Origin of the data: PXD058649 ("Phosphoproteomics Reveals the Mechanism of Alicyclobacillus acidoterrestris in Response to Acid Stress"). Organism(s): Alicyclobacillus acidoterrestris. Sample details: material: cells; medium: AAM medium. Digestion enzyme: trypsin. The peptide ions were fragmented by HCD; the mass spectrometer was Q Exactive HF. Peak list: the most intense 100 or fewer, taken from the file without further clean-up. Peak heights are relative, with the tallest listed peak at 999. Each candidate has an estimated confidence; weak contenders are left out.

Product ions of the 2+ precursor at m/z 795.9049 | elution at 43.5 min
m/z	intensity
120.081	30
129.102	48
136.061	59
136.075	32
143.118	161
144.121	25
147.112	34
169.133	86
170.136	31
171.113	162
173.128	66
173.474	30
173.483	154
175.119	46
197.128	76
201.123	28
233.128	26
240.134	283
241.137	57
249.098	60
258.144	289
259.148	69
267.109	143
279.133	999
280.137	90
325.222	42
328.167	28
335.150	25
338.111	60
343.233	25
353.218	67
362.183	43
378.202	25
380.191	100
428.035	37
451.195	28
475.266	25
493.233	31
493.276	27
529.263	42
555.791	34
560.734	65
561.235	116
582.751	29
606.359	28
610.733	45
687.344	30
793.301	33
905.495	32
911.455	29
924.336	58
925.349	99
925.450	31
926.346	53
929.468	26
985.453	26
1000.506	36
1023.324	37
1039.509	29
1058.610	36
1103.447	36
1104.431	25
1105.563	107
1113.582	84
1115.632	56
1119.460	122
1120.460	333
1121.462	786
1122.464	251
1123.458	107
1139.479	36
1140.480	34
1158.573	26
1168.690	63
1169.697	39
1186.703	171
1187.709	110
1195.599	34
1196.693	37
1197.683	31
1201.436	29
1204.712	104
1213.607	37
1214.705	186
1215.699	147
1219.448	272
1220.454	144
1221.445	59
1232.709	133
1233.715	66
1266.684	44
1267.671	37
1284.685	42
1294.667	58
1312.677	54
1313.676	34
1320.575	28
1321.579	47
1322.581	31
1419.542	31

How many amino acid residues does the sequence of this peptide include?
Residue count: 13.

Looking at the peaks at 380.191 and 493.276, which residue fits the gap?
The peaks are 113.085 apart, matching leucine or isoleucine (L/I) with residue mass 113.084.

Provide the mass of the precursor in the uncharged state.
1589.795 Da, which is the difference m/z − 1.00728 multiplied by 2.

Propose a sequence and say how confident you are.
EHILLS[Phospho]RQVGVPY, 99%

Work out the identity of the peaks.
136.075,imm. Y
249.098,b2-18
267.109,b2
279.133,y2
280.137,y2 13C
353.218,int. VGVP
362.183,b3-18
378.202,y3
380.191,b3
475.266,b4-18
493.233,y8^2
493.276,b4
529.263,b8^2
606.359,b5
911.455,b7-18
929.468,b7
985.453,y8
1039.509,b8-18
1058.610,b9-98
1115.632,b10-98
1195.599,b10-18
1213.607,b10
1214.705,b11-98
1215.699,b11-98 13C
1284.685,a11
1294.667,b11-18
1312.677,b11
1313.676,b11 13C

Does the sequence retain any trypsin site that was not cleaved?
1 missed: after R7.